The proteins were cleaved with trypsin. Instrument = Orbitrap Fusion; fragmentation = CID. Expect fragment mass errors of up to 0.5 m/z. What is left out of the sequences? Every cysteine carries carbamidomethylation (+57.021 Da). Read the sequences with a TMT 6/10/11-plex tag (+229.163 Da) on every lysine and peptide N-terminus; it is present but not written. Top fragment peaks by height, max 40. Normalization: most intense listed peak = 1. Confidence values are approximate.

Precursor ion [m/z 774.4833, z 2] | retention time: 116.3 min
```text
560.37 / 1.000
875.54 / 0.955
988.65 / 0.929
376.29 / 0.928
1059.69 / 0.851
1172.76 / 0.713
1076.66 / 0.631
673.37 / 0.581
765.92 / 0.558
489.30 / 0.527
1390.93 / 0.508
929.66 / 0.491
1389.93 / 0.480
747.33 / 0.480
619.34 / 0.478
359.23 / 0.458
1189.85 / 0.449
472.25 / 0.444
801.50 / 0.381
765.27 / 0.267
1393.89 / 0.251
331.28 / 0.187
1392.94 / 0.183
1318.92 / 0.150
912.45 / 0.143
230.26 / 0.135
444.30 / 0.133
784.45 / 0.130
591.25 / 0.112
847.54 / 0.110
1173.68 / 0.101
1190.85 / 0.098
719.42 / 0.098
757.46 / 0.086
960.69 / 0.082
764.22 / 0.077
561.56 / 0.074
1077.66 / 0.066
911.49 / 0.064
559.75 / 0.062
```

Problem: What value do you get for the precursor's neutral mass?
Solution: Result 1546.952 Da; calc: (m/z − 1.00728) × 2.

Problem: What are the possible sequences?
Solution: ELFQQIAIK
Match probability: 0.99

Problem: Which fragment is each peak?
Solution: 331.28 [a1] | 359.23 [b1] | 376.29 [y1] | 444.30 [a2] | 472.25 [b2] | 489.30 [y2] | 560.37 [y3] | 561.56 [y3 M+1] | 591.25 [a3] | 619.34 [b3] | 673.37 [y4] | 719.42 [a4] | 747.33 [b4] | 765.27 [precursor-H2O(2+)] | 784.45 [y5-NH3] | 801.50 [y5] | 847.54 [a5] | 875.54 [b5] | 911.49 [y6-H2O] | 912.45 [y6-NH3] | 929.66 [y6] | 988.65 [b6] | 1059.69 [b7] | 1076.66 [y7] | 1077.66 [y7 M+1] | 1172.76 [b8] | 1173.68 [b8 M+1] | 1189.85 [y8] | 1190.85 [y8 M+1]

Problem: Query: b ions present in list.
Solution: b1, b2, b3, b4, b5, b6, b7 and b8.

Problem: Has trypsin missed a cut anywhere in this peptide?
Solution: No missed cleavages.

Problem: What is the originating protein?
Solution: Ras-related protein Rab-5C (PAPYR_1535, A0ABQ8UWB4), residues 158 to 166.

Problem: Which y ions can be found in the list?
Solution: y1, y2, y3, y4, y5, y6, y7 and y8.